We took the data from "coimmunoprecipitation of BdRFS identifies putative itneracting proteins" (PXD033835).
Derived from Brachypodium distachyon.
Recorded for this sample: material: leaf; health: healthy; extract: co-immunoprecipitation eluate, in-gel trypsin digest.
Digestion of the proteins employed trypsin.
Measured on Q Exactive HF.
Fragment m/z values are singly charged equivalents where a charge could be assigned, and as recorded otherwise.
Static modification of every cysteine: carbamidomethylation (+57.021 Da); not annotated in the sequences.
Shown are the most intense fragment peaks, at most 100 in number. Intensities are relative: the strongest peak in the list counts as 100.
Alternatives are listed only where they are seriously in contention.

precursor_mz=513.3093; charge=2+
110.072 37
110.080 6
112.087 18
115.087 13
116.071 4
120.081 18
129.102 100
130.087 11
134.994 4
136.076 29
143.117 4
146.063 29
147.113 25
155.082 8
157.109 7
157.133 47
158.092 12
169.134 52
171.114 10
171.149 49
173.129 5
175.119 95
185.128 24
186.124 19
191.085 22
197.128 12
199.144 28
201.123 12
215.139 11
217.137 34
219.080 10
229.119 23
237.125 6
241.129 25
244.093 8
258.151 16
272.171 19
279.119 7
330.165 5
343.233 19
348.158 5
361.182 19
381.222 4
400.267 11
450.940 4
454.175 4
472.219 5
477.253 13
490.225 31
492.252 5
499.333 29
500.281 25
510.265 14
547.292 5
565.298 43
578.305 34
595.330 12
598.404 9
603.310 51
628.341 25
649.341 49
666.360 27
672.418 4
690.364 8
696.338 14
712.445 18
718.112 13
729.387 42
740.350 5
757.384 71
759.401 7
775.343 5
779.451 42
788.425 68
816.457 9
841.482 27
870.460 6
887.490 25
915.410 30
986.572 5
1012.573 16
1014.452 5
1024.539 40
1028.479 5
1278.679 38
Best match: ALENVVKPR (99%)
Modifications: none
Chemical formula: C45H80N14O13
Calculated monoisotopic mass: 1024.6029 Da
Precursor error: +1.1 ppm
Share of listed intensity explained: 17%
Bonds covered: 7 of 8
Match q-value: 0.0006
Precursor neutral mass: 1024.604 Da
Peak assignments:
175.119	y1
157.133	a2
499.333	y4
841.482	y7
185.128	b2
272.171	y2
712.445	y6
112.087	immonium R-NH3
158.092	y1-NH3
400.267	y3
598.404	y5
157.109	y1-H2O